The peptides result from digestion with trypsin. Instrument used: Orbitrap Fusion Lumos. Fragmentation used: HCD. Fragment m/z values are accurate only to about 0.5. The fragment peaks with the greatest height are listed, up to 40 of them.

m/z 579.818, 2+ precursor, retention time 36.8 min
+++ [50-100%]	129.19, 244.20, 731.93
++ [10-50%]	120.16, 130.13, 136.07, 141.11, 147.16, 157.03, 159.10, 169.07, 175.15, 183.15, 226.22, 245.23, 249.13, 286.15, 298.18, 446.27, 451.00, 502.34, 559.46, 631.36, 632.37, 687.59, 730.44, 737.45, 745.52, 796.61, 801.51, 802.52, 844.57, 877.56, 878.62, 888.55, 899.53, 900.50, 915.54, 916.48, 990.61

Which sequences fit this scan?
KWVWISDPK
Reliability: 99%

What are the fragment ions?
244.20,y2+
129.19,y1-H2O+
915.54,b7+
226.22,y2-H2O+
147.16,y1+
916.48,b7+ isotope
446.27,y4+
844.57,y7+
298.18,b2-NH3+
159.10,W immonium
559.46,y5+
745.52,y6+

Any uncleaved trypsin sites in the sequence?
1, C-terminal to K1.

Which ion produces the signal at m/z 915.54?
mz=915.54; ion=b7+; description=the first 7 residues (KWVWISD), charge 1+

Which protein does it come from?
Myosin heavy chain (A0A913XA98), residues 29 to 37 (shared; other genes: 1).

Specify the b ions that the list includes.
b7.